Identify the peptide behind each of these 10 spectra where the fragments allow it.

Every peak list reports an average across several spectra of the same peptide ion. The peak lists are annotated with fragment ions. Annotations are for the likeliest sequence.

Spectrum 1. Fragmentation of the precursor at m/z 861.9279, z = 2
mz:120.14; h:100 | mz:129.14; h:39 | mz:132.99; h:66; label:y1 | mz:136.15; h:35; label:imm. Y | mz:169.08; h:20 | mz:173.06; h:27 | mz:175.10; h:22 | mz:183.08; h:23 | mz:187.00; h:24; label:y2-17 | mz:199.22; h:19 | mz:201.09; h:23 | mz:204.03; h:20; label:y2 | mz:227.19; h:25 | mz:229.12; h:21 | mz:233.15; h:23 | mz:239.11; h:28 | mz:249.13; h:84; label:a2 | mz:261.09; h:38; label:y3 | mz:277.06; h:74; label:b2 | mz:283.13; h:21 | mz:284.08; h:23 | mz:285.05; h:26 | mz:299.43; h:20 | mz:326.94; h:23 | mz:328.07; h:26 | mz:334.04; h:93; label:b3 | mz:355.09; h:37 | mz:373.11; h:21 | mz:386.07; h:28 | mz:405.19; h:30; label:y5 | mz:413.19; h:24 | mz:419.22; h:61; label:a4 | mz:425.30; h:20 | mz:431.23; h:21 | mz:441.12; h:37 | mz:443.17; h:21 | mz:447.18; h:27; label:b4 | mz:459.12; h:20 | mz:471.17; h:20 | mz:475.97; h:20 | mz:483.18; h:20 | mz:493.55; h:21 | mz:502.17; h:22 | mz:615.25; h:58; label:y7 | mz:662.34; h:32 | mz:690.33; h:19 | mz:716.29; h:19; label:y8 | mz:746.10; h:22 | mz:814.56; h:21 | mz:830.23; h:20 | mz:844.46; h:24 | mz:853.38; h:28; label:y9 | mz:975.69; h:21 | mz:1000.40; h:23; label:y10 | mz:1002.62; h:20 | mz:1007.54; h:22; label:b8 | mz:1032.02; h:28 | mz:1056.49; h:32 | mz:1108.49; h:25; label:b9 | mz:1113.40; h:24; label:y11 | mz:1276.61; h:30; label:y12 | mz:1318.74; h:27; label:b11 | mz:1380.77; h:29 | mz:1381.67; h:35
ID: FEGLYLFHTPLGSGAN - secure, 99%
Mods: none

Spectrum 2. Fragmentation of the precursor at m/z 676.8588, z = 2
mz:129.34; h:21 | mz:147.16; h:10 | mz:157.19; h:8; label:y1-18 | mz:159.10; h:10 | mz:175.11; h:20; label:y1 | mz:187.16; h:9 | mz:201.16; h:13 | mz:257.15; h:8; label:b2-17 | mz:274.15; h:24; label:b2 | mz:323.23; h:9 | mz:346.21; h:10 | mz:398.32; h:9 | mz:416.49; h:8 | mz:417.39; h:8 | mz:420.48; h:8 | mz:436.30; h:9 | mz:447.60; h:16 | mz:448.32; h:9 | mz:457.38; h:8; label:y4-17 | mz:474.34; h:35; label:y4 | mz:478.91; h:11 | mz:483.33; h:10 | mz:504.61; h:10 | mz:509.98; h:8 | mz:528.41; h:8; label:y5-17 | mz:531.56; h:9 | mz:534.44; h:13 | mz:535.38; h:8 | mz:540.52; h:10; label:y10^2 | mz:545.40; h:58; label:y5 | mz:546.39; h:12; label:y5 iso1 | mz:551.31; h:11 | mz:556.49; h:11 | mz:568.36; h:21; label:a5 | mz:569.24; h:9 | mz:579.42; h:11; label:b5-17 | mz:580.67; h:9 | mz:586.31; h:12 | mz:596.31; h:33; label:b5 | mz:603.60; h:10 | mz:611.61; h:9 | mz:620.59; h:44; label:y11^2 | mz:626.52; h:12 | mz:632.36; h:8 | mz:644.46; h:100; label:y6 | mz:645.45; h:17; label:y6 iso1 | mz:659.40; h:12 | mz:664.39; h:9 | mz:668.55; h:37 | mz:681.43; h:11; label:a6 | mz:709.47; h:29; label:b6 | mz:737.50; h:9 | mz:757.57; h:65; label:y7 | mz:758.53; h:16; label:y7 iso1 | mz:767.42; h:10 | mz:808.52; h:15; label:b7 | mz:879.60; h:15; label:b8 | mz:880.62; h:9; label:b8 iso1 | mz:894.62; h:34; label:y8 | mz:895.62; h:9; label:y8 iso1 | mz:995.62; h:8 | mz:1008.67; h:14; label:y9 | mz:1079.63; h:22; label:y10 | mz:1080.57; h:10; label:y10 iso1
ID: IC(cam)ANHLVAPTTR - secure, 99%
Mods: carbamidomethylation on C2

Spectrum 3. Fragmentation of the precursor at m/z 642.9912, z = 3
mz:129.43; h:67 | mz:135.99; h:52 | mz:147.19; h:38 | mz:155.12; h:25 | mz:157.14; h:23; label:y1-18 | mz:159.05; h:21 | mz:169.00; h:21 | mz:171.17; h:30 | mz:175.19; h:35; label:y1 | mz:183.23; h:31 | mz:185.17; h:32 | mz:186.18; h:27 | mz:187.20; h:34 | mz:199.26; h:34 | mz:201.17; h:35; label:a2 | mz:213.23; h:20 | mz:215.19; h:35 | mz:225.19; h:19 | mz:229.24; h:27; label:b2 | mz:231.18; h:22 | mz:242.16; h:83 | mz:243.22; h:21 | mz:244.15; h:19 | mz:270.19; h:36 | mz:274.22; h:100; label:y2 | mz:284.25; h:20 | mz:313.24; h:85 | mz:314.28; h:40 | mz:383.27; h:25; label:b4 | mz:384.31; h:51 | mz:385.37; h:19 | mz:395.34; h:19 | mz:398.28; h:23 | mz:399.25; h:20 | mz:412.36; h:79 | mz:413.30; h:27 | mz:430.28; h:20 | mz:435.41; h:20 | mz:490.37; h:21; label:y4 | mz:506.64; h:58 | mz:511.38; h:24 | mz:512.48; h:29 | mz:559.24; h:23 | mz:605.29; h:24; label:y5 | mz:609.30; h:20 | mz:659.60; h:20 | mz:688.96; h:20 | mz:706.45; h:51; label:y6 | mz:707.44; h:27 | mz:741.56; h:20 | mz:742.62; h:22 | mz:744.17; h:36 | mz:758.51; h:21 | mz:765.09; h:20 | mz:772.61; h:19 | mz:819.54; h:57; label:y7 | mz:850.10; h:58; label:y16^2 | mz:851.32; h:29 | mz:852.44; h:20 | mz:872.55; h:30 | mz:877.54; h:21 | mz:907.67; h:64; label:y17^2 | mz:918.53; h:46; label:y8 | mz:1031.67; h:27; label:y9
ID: IDGPMSTGHLVLTDTDVR - secure, 99%
Mods: none

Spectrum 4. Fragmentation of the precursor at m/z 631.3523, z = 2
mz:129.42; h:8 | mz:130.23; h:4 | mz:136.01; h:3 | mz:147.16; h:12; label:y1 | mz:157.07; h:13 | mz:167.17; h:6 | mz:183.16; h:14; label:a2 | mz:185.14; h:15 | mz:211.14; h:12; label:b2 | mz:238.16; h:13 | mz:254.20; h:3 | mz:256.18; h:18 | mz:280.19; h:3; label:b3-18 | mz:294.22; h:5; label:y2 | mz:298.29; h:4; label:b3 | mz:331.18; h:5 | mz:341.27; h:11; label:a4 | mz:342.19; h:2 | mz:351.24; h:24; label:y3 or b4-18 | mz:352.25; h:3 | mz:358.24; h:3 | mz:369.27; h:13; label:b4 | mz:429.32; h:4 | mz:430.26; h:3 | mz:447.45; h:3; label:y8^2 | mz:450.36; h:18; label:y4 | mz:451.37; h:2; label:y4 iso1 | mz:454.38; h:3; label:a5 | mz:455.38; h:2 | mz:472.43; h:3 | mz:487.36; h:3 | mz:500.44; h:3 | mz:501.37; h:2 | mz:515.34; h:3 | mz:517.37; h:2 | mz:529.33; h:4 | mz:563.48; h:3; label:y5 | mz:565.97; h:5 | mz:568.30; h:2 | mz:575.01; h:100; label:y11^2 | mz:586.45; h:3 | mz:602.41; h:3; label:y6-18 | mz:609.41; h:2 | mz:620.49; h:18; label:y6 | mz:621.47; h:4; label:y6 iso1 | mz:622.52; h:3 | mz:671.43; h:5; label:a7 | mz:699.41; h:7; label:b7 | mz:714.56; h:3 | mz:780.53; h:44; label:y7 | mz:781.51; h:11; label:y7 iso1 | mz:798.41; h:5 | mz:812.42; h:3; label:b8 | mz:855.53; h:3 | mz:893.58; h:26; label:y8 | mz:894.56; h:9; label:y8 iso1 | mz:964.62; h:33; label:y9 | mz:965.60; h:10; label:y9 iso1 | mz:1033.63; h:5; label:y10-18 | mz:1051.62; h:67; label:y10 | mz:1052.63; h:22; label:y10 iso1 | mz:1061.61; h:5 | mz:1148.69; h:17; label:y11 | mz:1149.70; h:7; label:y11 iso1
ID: IPSALC(cam)GIVGFK - secure, 99%
Mods: carbamidomethylation on C6

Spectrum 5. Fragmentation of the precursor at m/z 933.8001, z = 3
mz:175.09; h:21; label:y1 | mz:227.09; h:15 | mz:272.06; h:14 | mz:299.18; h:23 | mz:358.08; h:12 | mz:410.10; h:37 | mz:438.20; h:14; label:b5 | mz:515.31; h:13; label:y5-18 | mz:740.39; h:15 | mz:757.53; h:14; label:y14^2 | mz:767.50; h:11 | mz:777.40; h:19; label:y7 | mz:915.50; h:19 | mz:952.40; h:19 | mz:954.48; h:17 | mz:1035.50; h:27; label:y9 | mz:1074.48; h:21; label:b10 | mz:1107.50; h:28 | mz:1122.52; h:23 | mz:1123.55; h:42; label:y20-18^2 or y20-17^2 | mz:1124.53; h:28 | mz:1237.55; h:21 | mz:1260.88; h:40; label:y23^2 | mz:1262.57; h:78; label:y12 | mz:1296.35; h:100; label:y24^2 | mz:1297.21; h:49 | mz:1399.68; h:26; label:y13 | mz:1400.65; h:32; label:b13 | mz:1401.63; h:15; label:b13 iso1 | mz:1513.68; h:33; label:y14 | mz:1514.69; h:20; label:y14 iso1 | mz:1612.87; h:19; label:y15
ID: HAAGTVGFFWLVNHGVAEELMGGMLR - probable, 90%
Mods: none; Protein's organism: Zea mays

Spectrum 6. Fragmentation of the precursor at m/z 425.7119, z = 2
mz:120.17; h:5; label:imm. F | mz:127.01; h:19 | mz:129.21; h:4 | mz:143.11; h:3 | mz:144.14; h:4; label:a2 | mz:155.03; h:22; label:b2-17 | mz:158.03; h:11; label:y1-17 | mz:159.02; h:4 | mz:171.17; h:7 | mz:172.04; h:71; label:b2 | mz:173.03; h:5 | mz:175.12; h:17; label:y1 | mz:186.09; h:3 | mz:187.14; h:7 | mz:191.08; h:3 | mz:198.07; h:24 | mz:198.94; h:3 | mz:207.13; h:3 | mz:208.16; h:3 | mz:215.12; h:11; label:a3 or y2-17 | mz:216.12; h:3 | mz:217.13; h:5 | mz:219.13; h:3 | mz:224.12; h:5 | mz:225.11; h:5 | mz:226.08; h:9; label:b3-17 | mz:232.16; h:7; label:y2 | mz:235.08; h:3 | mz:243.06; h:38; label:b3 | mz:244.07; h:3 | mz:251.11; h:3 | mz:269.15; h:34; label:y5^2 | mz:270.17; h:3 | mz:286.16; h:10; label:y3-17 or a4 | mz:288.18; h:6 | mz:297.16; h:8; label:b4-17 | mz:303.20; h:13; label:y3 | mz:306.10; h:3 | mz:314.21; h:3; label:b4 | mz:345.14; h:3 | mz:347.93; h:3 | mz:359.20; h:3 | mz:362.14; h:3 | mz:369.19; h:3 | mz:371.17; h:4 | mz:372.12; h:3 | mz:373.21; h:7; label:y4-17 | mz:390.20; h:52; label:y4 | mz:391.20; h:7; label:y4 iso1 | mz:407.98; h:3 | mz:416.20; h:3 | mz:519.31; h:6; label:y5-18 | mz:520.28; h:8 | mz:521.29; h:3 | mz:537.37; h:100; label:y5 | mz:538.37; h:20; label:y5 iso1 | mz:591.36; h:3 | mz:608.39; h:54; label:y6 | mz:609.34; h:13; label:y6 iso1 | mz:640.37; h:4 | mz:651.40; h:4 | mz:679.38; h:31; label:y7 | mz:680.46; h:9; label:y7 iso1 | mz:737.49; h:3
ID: GNAAFSAGR - secure, 99%
Mods: none

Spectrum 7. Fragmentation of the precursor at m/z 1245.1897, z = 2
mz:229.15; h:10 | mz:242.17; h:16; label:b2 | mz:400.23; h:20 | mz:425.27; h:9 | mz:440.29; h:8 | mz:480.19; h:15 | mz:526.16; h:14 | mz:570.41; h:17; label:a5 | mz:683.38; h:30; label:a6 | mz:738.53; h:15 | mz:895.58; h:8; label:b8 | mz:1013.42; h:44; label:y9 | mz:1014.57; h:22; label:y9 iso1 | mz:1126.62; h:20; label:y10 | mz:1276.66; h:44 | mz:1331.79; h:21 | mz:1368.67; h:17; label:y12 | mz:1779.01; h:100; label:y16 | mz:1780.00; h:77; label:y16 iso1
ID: KLQDLLPSIINQLGPDNLDNLR - probable, 90%
Mods: none

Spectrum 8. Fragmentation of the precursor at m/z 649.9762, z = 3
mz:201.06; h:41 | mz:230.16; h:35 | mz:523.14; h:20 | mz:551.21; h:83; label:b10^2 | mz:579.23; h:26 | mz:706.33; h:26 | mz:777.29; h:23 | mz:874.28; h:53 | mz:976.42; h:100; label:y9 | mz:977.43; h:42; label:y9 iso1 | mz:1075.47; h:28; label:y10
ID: KDN(deam)AEGQEVEAAAEETKK - outside chance, 35%; or KDNAEGQ(deam)EVEAAAEETKK - outside chance, 25%

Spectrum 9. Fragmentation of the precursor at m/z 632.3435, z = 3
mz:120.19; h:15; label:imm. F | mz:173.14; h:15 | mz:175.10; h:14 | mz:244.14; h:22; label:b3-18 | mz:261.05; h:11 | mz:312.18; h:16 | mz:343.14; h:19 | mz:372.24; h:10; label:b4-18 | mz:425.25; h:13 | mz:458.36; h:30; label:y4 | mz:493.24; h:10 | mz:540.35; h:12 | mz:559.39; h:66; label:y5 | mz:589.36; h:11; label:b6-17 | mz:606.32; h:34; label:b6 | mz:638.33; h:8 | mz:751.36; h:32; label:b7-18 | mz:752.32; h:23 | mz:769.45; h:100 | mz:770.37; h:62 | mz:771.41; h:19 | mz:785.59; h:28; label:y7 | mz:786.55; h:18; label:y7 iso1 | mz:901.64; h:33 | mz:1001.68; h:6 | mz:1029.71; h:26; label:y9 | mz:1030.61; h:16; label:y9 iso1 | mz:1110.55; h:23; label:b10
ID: GGFKDTYPEDLLTVVLK - probable, 90%
Mods: none

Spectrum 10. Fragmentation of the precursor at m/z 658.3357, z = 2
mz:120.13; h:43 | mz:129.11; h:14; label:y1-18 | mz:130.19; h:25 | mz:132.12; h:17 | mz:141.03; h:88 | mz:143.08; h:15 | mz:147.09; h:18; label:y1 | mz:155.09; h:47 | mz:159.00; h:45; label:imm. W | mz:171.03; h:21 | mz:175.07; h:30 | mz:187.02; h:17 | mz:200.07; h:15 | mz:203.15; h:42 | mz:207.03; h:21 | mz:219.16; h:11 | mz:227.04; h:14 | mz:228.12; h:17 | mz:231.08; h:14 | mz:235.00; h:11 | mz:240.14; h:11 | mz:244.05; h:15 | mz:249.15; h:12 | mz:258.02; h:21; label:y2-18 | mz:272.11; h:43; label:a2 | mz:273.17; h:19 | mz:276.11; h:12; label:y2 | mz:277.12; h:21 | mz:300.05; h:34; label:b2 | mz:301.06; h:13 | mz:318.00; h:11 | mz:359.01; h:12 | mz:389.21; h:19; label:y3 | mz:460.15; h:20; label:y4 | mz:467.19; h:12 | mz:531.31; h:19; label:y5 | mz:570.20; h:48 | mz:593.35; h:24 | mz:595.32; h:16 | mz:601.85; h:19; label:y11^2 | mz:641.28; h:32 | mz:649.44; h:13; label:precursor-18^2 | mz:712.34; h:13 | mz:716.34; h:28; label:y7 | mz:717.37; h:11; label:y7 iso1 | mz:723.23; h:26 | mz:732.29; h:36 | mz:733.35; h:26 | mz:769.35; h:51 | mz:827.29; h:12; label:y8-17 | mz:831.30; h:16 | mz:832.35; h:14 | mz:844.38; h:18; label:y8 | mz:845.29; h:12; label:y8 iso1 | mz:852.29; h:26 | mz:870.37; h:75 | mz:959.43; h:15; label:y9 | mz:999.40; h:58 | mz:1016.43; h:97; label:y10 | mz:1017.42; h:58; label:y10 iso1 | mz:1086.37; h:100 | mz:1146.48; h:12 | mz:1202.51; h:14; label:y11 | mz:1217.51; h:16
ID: IWGDQGQAALEK - secure, 99%
Mods: none

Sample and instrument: The analysed material came from Zea mays. MS2 fragmentation method: HCD. Fragment masses are of low resolution, good to about 0.5 m/z.